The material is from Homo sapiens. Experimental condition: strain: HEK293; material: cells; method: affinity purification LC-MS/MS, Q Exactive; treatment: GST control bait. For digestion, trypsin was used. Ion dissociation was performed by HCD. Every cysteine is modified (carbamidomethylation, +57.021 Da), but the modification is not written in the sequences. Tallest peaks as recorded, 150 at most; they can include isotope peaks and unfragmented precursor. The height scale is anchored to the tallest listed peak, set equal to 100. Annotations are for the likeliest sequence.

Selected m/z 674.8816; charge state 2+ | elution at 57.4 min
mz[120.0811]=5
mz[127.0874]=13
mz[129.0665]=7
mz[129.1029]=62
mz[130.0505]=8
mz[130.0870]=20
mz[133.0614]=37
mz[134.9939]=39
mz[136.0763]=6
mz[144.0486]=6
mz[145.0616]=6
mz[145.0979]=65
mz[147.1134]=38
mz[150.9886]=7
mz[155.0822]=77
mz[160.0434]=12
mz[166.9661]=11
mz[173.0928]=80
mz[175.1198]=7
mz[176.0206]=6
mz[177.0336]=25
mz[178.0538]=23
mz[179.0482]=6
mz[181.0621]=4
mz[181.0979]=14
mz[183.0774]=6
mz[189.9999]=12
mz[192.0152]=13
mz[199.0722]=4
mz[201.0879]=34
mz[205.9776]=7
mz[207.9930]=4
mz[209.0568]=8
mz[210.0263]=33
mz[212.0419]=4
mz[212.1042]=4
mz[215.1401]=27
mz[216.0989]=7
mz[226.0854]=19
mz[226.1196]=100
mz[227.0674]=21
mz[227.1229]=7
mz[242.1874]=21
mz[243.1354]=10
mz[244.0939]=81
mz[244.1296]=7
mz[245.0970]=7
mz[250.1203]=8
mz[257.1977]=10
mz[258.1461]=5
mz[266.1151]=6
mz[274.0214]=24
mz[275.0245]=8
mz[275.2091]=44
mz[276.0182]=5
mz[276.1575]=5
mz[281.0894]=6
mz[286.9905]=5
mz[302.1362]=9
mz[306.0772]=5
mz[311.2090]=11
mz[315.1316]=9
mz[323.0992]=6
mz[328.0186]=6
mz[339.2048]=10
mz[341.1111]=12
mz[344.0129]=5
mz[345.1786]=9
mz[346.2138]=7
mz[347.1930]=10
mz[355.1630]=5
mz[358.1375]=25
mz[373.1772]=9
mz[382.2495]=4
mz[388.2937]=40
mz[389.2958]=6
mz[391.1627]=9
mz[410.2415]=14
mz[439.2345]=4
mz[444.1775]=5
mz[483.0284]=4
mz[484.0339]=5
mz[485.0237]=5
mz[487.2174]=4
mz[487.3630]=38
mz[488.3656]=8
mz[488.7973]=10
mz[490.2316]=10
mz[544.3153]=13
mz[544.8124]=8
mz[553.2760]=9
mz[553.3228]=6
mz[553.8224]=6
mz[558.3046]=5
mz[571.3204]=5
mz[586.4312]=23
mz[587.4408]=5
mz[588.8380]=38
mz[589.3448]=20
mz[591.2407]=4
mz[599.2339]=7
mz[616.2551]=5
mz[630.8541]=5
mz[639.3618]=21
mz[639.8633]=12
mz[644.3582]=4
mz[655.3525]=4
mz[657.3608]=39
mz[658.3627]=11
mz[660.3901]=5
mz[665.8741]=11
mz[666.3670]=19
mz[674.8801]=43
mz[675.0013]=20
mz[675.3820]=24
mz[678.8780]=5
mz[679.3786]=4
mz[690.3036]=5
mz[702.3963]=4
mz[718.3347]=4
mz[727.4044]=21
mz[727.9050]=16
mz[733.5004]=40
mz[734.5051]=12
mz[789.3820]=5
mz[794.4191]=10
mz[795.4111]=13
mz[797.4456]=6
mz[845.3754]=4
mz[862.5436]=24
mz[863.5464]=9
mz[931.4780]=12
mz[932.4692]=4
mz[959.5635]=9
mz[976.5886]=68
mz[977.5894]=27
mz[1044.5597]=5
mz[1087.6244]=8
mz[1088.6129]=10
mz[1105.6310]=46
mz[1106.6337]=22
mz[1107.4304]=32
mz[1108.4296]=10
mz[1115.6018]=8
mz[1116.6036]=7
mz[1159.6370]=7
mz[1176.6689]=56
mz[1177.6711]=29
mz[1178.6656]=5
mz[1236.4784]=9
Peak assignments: 147.1134 is y1 +K, 275.2091 is y2 +K, 388.2937 is y3 +L, 487.3630 is y4 +V, 586.4312 is y5 +V, 733.5004 is y6 +F, 862.5436 is y7 +E, 976.5886 is y8 +N, 488.7973 is y8(2+), 1105.6310 is y9 +E, 553.3228 is y9(2+), 1176.6689 is y10 +A, 588.8380 is y10(2+), 639.3618 is y11(2+) +T, 173.0928 is b2 +AT, 244.1296 is b3 +A, 373.1772 is b4 +E, 487.2174 is b5 +N, 616.2551 is b6 +E, 129.1029 is y1-H2O, 130.0870 is y1-NH3, 257.1977 is y2-H2O, 959.5635 is y8-NH3, 1087.6244 is y9-H2O, 1088.6129 is y9-NH3, 544.3153 is y9-H2O(2+), 1159.6370 is y10-NH3, 630.8541 is y11-NH3(2+), 155.0822 is b2-H2O, 226.1196 is b3-H2O, 355.1630 is b4-H2O, 599.2339 is b6-NH3, 845.3754 is b8-NH3, 145.0979 is a2, 345.1786 is a4, 665.8741 is p-H2O(2+), 666.3670 is p-NH3(2+), 674.8801 is p(2+), 183.0774 is AE-H2O internal, 201.0879 is AE internal, 216.0989 is EN-CO internal, 226.0854 is EN-H2O internal, 242.1874 is LK internal, 244.0939 is EN internal, 302.1362 is TAE internal, 315.1316 is AEN internal, 346.2138 is FVV internal, 391.1627 is NEF internal, 444.1775 is AENE internal, 490.2316 is NEFV internal, 120.0811 is Imm-F, 227.1229 is b3-H2O iso1, 245.0970 is EN internal iso1, 389.2958 is y3 iso1, 488.3656 is y4 iso1, 544.8124 is y9-H2O(2+) iso1, 553.8224 is y9(2+) iso1, 589.3448 is y10(2+) iso1, 639.8633 is y11(2+) iso1, 675.3820 is p(2+) iso1, 734.5051 is y6 iso1, 863.5464 is y7 iso1, 977.5894 is y8 iso1, 1106.6337 is y9 iso1, 1177.6711 is y10 iso1, 1178.6656 is y10 iso2
Putative peptide: ATAENEFVVLKK (prob. 99%)
Modified residues: none
Theoretical neutral mass: 1347.7398 Da
Bonds covered: 11 of 11
Protein: Keratin, type II cuticular Hb5 (KRT85, P78386)
Location: 219-230
Taxon: Homo sapiens
Measured neutral mass: 1347.749 Da